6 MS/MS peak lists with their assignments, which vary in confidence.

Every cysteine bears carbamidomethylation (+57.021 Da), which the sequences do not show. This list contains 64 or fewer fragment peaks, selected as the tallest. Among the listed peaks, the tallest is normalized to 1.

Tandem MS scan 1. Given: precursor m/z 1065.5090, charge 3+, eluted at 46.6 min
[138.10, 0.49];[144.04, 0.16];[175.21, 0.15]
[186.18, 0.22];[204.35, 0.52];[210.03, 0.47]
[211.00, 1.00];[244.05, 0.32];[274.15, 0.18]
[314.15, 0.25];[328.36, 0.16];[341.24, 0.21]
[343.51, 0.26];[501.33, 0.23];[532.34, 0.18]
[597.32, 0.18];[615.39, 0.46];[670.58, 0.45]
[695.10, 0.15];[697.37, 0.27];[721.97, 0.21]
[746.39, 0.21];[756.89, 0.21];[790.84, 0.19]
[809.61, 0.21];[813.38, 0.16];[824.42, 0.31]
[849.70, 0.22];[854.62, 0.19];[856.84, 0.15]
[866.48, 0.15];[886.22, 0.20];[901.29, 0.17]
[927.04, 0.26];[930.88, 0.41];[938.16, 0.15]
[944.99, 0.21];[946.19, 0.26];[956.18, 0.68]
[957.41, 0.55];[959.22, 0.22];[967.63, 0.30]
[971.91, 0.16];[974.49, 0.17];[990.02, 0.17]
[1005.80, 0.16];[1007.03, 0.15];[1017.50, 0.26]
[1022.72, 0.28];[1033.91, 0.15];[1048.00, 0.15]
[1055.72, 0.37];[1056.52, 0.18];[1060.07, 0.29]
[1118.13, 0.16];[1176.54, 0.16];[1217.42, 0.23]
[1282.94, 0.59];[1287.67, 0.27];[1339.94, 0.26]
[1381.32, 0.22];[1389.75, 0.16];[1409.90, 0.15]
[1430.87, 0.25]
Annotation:
mz,ion
138.10,y2^2+
615.39,y5
1055.72,y9
1339.94,y12
670.58,y12^2+
1017.50,y18^2+
1118.13,y20^2+
1389.75,y25^2+
927.04,y25^3+
946.19,y26^3+
532.34,b5
746.39,b7
1176.54,b22^2+
974.49,b27^3+
501.33,y4-17
1282.94,y11 or y23^2+
1056.52,y9 isotope
Possible sequences: {"MNNGDVDLTSDRYSMVGGNLVINNPDKQK": "high"}
Share of listed intensity explained: 29%
Backbone bonds with an ion: 11 of 28

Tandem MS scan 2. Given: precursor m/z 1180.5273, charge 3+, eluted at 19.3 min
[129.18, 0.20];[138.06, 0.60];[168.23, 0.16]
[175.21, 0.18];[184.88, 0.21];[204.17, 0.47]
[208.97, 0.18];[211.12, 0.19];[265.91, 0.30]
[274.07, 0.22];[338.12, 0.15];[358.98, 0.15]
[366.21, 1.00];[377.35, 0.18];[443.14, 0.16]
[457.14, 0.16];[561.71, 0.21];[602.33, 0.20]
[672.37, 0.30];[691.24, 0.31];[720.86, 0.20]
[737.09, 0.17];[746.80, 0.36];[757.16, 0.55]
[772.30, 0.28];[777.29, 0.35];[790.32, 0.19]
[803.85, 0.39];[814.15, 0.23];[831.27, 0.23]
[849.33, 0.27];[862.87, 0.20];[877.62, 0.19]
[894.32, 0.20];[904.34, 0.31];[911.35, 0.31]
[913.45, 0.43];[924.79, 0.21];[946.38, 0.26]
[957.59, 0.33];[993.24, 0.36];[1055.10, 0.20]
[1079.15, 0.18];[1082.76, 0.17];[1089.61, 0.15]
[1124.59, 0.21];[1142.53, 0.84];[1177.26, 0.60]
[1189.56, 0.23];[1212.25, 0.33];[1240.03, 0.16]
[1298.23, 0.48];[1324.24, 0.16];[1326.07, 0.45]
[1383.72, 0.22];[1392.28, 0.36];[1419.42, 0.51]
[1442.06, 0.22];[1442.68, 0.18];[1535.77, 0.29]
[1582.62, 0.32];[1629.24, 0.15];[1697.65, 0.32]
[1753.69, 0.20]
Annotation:
mz,ion
377.35,y3
691.24,y6
946.38,y9
957.59,y19^2+
1392.28,y27^2+
1535.77,y30^2+
1142.53,y34^3+
757.16,b8
894.32,b9
720.86,b14^2+
814.15,b16^2+
849.33,b17^2+
877.62,b18^2+
913.45,b19^2+
746.80,b23^3+
1177.26,b24^2+
1326.07,b27^2+
993.24,b30^3+
1582.62,b32^2+
265.91,b3-18
904.34,b19-18^2+
184.88,a2
1055.10,b22^2+ or b32^3+
1697.65,b17 or b34^2+
Possible sequences: {"DPADASEAHESSSRGEAGAPGEEDIQGPTKADTEK": "high"}
Share of listed intensity explained: 44%
Backbone bonds with an ion: 16 of 34

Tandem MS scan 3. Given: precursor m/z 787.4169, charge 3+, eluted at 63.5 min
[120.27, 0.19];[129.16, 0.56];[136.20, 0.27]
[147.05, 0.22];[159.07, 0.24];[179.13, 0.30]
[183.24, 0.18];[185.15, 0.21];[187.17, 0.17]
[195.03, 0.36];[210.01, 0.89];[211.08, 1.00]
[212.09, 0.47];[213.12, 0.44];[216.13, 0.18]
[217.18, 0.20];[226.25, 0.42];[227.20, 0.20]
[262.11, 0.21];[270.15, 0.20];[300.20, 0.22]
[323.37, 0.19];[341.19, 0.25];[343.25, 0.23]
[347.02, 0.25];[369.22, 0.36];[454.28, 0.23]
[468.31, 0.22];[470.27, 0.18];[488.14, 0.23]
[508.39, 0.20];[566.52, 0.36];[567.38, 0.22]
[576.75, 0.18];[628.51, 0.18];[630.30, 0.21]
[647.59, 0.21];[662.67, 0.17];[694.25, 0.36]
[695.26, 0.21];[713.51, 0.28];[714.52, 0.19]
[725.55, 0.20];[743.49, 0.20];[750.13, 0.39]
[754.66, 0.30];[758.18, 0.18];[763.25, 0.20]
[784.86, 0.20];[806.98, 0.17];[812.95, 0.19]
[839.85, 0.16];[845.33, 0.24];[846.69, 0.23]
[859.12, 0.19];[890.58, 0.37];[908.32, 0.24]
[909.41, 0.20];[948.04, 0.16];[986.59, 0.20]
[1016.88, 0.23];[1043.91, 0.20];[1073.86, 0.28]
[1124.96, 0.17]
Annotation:
mz,ion
694.25,y5
908.32,y7
576.75,y9^2+
890.58,y15^2+
750.13,y20^3+
211.08,b2
159.07,imm(W)
695.26,y5 isotope
Possible sequences: {"IPDGVVSVSPKEPFTISVWM(+15.99)R": "high"}
Share of listed intensity explained: 18%
Backbone bonds with an ion: 6 of 20

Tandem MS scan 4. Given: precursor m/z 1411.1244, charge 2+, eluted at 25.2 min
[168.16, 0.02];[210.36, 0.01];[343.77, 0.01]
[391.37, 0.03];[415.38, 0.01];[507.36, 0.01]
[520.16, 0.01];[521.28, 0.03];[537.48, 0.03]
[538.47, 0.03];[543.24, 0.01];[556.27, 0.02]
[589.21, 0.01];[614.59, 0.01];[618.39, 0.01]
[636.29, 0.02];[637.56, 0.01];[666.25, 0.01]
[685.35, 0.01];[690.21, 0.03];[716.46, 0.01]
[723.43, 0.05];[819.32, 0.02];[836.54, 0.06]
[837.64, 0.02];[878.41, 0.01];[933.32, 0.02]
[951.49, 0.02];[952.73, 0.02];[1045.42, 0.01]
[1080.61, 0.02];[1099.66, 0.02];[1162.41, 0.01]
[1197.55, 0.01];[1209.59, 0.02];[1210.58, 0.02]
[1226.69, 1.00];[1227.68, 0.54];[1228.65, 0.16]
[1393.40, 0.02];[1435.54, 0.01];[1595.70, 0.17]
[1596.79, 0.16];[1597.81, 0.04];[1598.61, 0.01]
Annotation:
mz,ion
1226.69,y13
1595.70,b15
1209.59,y13-17
1210.58,y13-17 isotope
1227.68,y13 isotope
1596.79,b15 isotope
Possible sequences: {"MSGECQSAVCISVVSNVTSTSGSSGSSR": "low"}

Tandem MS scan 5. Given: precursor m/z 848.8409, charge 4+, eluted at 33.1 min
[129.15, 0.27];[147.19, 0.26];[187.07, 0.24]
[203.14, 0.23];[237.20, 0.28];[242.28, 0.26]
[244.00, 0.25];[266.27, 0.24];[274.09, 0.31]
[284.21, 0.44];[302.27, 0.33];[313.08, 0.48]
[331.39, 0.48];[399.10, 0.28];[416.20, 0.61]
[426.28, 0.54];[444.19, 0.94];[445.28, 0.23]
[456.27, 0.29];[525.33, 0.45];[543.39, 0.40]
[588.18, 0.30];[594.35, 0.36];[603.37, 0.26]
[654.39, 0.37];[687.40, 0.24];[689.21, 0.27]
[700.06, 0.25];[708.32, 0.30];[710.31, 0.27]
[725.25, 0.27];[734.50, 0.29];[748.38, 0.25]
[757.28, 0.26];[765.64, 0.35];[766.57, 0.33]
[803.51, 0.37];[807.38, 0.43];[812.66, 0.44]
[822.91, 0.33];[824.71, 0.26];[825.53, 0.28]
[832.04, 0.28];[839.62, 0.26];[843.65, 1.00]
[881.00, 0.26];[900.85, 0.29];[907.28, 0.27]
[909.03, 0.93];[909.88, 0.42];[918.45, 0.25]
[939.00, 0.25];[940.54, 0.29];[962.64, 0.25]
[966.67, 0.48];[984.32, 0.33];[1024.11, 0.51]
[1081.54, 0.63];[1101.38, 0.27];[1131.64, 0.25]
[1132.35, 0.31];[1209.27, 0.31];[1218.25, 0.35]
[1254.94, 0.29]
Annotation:
mz,ion
147.19,y1
284.21,y2
654.39,y6
765.64,y14^2+
822.91,y15^2+
909.03,y17^2+
966.67,y18^2+
1024.11,y19^2+
1081.54,y20^2+
1132.35,y21^2+
1218.25,y23^2+
812.66,y23^3+
203.14,b2
274.09,b3
331.39,b4
444.19,b5
543.39,b6
843.65,b10
129.15,y1-18
266.27,y2-18
426.28,b5-18
525.33,b6-18
825.53,b10-18
940.54,b11-18
445.28,b5 isotope
Possible sequences: {"SDAGLVGGGEDGDTDDDGDDDDDDRGSDGLSIHK": "very high"}
Share of listed intensity explained: 49%
Backbone bonds with an ion: 17 of 33

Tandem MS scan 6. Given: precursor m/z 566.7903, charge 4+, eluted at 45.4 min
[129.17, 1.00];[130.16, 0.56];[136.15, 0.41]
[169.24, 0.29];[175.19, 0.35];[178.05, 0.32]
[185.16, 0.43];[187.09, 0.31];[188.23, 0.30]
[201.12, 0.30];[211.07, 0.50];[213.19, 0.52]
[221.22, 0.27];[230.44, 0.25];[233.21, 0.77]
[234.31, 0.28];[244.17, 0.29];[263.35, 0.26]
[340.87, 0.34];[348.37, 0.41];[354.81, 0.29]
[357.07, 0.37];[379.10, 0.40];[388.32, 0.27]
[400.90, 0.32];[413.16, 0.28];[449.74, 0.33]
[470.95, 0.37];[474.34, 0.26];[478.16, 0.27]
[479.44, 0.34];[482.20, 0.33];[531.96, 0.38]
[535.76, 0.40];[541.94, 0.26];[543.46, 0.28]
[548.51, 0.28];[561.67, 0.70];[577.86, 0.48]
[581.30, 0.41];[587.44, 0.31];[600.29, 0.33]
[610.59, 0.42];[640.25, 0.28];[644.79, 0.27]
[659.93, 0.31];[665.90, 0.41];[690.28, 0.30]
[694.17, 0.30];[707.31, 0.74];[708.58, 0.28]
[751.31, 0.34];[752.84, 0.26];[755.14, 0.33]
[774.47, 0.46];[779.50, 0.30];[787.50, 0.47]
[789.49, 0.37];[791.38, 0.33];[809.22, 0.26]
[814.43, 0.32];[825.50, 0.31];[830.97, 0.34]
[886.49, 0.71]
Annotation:
mz,ion
348.37,y3
479.44,y4
610.59,y5
707.31,y6
541.94,y14^3+
789.49,b6
665.90,b11^2+
779.50,b13^2+
233.21,a2
Possible sequences: {"MEPFHFKNSVIKVPMMNSK": "very high"}
Share of listed intensity explained: 17%
Backbone bonds with an ion: 7 of 18

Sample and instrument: The sample material stems from Homo sapiens. The digestion used trypsin. Acquired on Orbitrap Fusion. Fragment tolerance: 0.5 m/z.